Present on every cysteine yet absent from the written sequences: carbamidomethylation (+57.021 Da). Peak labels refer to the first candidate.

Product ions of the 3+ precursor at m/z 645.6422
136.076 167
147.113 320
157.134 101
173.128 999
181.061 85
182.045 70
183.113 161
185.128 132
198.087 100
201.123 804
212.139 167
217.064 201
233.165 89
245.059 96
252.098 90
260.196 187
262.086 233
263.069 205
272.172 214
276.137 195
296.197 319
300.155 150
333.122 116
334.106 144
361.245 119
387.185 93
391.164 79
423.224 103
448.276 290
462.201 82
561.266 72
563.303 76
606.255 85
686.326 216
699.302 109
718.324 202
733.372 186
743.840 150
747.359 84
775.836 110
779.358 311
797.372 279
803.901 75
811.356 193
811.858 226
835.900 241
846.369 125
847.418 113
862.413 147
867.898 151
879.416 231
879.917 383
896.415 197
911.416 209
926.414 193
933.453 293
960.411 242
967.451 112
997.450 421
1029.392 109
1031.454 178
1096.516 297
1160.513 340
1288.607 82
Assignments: y1 = 147.113, y2 = 260.196, y3 = 361.245, y4 = 448.276, y5 = 563.303, y7 = 797.372, y8 = 926.414, y9 = 997.450, y10 = 1160.513, y11 = 1288.607, y12++ = 718.324, y13++ = 775.836, y14++ = 811.356, y15++ = 867.898, y16++ = 911.416, b2 = 201.123, y7-CH4SO = 733.372, y7-H2O = 779.358, y8-CH4SO = 862.413, y9-CH4SO = 933.453, y10-CH4SO = 1096.516, y12-CH4SO++ = 686.326, y13-CH4SO++ = 743.840, y15-CH4SO++ = 835.900, y16-CH4SO++ = 879.416, b2-H2O = 183.113, b3-H2O = 296.197, b10-NH3++ = 561.266, a2 = 173.128, int LA-CO = 157.134, int LA = 185.128, int DM(+15.99) = 263.069, int M(+15.99)K = 276.137, int LAD = 300.155, int ADM(+15.99) = 334.106, int SLAD = 387.185, int DM(+15.99)K = 391.164, int ADM(+15.99)K = 462.201, imm. Y = 136.076, y14++ iso1 = 811.858, y16-CH4SO++ iso1 = 879.917
Top candidate: ISLADM(+15.99)KYAESM(+15.99)DSTIK
Match confidence: 0.99
Next best: none in contention
Chemical formula: C81H135N19O31S2 | Bond coverage: 15 of 16 | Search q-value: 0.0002 | From protein: Homoserine dehydrogenase (Cthe_1376, A3DF79) | Species: Acetivibrio thermocellus | Order taken from the database: S11-M12

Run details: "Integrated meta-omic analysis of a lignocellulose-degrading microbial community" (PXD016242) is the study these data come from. Conditions of this sample: organism: SEM1b microbial consortium (Ruminiclostridium thermocellum, Coprothermobacter proteolyticus, Methanothermobacter thermautotrophicus and others); material: cells from culture; medium: spruce cellulose medium; time: 23 h. Protein digestion was performed with trypsin. Fragmentation by HCD; spectra measured on Q Exactive.